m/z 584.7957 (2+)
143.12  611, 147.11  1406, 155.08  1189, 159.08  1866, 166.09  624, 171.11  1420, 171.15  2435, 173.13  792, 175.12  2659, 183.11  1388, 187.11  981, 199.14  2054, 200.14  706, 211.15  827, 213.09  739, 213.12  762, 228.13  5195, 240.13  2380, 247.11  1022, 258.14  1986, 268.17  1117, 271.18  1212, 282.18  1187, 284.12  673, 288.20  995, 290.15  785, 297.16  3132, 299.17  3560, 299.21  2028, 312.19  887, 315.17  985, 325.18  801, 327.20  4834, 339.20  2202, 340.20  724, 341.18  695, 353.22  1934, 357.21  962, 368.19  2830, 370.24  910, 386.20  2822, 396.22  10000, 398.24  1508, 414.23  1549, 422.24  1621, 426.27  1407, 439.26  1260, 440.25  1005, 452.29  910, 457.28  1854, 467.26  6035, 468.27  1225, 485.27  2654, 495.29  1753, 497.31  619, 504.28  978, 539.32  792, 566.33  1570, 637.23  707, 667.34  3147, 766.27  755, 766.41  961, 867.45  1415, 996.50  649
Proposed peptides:
1. ATETVYSEIR [90%]
Elemental formula: C50H81N13O19; Theoretical neutral mass: 1167.5772 Da; Precursor mass error: -0.3 ppm; Bonds covered: 7 of 9; Observed mass: 1167.577 Da; Stretches of unproven order: A1-T2, S7-E8
Explained peaks:
  667.34 y5
  175.12 y1
  867.45 y7
  271.18 y2-17
  155.08 b2-18
  288.20 y2
  504.28 y4
  766.41 y6
  284.12 b3-18
  996.50 y8

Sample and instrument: Organism of origin: Rattus norvegicus. The sample: strain: Sprague-Dawley; material: liver; treatment: disulfiram; dose: 100 mg/kg body weight; medium: standard diet; time: 12 weeks. Proteins were proteolysed with trypsin. These are HCD spectra acquired on Q Exactive.